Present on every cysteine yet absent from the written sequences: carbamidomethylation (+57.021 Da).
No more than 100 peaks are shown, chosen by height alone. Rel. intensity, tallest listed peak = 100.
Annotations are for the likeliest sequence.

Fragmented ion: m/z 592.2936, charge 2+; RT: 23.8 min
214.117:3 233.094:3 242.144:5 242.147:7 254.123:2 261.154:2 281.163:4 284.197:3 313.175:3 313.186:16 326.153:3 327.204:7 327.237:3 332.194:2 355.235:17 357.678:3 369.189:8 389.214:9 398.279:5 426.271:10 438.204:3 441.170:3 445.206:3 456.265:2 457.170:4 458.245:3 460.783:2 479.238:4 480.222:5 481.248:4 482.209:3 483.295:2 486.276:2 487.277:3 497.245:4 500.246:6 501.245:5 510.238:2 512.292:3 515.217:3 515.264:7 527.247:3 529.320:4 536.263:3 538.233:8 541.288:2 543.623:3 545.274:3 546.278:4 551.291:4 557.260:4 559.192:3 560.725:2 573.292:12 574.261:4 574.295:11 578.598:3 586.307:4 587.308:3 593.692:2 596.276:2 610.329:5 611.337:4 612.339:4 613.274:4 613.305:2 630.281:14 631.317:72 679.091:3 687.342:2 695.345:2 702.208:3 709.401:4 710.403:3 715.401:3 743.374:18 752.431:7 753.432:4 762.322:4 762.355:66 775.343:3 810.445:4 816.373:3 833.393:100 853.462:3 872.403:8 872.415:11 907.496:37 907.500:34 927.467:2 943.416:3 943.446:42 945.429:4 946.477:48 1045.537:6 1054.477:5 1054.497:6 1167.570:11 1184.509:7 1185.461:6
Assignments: 369.19 y4, 457.17 b4-H2O, 480.22 y5-NH3, 497.25 y5, 574.26 b5, 610.33 y6, 611.34 y6 M+1, 687.34 b6, 709.40 y7, 710.40 y7 M+1, 810.45 y8, 872.42 b8, 907.50 y9
Leading candidate: EM(ox)PTVIQGGVH (90%)
PTMs: oxidation on M2 | Theoretical neutral mass: 1182.5703 Da | Precursor mass error: +2.0 ppm | Share of listed intensity explained: 11% | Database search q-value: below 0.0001 | Species: Caulobacter vibrioides | Precursor neutral mass: 1182.573 Da

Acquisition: Sample from Caulobacter vibrioides NA1000. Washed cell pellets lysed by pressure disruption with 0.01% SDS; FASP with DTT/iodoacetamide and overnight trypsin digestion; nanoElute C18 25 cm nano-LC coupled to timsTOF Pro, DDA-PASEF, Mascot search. Sample conditions: strain: NA1000; material: whole cells. enzyme=trypsin. The mass spectrometer used for acquisition was timsTOF Pro.